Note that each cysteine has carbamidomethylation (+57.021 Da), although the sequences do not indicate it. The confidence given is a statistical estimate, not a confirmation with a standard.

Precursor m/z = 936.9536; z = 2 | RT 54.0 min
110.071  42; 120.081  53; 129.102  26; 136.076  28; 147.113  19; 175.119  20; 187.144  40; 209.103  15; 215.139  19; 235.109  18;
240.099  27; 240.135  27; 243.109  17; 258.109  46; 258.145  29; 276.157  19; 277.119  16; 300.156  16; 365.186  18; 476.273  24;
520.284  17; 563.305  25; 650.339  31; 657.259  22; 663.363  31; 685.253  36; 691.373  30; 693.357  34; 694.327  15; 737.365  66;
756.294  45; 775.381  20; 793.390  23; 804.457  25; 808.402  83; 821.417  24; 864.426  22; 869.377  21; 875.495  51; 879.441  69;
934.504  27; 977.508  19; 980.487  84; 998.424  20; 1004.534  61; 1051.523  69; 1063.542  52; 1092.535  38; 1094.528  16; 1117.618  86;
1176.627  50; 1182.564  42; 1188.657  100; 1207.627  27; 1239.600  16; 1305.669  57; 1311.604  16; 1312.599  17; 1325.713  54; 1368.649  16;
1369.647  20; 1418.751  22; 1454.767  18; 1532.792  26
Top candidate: DAMTEHALEALSASLGTR
Assignment confidence: confident, 99%
PTMs: none
Share of listed intensity explained: 33%
Bonds covered: 10 of 17
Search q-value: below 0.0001
Neutral mass: 1871.893 Da
Order not shown by the fragments: A2-T4, S12-T17
Annotation:
110.071  42 (Imm-H); 120.081  53 (?); 129.102  26 (?); 136.076  28 (?); 147.113  19 (?); 175.119  20 (y1); 187.144  40 (?); 209.103  15 (?); 215.139  19 (?); 235.109  18 (?);
240.099  27 (?); 240.135  27 (?); 243.109  17 (?); 258.109  46 (?); 258.145  29 (?); 276.157  19 (?); 277.119  16 (?); 300.156  16 (?); 365.186  18 (?); 476.273  24 (?);
520.284  17 (?); 563.305  25 (?); 650.339  31 (?); 657.259  22 (?); 663.363  31 (y13^2); 685.253  36 (b6); 691.373  30 (y7); 693.357  34 (?); 694.327  15 (?); 737.365  66 (?);
756.294  45 (b7); 775.381  20 (?); 793.390  23 (?); 804.457  25 (y8); 808.402  83 (?); 821.417  24 (?); 864.426  22 (?); 869.377  21 (b8); 875.495  51 (y9); 879.441  69 (y17^2);
934.504  27 (?); 977.508  19 (?); 980.487  84 (?); 998.424  20 (b9); 1004.534  61 (y10); 1051.523  69 (?); 1063.542  52 (?); 1092.535  38 (?); 1094.528  16 (?); 1117.618  86 (y11);
1176.627  50 (?); 1182.564  42 (?); 1188.657  100 (y12); 1207.627  27 (?); 1239.600  16 (?); 1305.669  57 (?); 1311.604  16 (?); 1312.599  17 (?); 1325.713  54 (y13); 1368.649  16 (?);
1369.647  20 (?); 1418.751  22 (?); 1454.767  18 (y14); 1532.792  26 (?)
Probably co-isolated: EKLCYVALDFEQEMATAASSSSLEK, 3+, precursor 936.44. Ions: y1 (147.113) | b2 (258.145) | y2 (276.157) | y4 (476.273) | y5 (563.305) | y6 (650.339) | y7 (737.365) | b6 (793.390) | y8 (808.402) | b7 (864.426) | b8 (977.508) | y10 (980.487) | y11 (1051.523) | b9 (1092.535) | y12 (1182.564) | b10 (1239.600) | y13 (1311.604) | b11 (1368.649)

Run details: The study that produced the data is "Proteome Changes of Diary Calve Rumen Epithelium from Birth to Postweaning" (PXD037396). Sample origin: Bos taurus. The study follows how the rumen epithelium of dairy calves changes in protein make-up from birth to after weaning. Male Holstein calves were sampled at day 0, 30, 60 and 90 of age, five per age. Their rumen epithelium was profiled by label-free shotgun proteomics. The proteins underwent trypsin digestion. For these measurements the instrument was Q Exactive HF and fragmentation was done by HCD.